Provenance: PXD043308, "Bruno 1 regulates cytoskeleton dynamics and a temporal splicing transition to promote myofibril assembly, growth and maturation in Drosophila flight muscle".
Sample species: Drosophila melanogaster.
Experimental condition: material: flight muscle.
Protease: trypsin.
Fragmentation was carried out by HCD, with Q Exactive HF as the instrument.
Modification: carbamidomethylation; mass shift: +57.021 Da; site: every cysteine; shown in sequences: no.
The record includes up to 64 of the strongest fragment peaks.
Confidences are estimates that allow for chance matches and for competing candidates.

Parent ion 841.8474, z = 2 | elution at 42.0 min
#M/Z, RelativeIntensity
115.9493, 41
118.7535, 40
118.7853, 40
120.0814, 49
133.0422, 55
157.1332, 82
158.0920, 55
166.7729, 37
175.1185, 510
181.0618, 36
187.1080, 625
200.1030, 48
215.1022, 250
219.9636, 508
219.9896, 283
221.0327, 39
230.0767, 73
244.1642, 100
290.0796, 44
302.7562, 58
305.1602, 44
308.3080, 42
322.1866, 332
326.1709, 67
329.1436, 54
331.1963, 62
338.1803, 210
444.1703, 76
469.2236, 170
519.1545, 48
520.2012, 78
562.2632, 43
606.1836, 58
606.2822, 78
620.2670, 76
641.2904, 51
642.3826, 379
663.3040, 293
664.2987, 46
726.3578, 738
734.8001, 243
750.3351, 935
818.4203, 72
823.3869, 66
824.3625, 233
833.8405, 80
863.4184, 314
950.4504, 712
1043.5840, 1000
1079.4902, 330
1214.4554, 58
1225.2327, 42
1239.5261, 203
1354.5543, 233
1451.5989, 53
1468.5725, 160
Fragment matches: 175.1185 = y1 | 338.1803 = y2 | 469.2236 = y3 | 606.2822 = y4 | 663.3040 = y5 | 750.3351 = y6 | 863.4184 = y7 | 950.4504 = y8 | 1079.4902 = y9 | 1239.5261 = y10 | 620.2670 = y10++ | 1354.5543 = y11 | 1468.5725 = y12 | 734.8001 = y12++ | 215.1022 = b2 | 329.1436 = b3 | 444.1703 = b4 | 1214.4554 = b11 | 158.0920 = y1-NH3 | 187.1080 = a2 | 230.0767 = int(ND) | 290.0796 = int(CE) | 133.0422 = imm(C(cam))
Best match: DVNDCESISGHMYR (99%)
Mods: only the fixed ones; Calculated monoisotopic mass: 1681.6825 Da; Error: -1.3 ppm; Matched intensity: 54%; Backbone bonds with an ion: 12 of 13; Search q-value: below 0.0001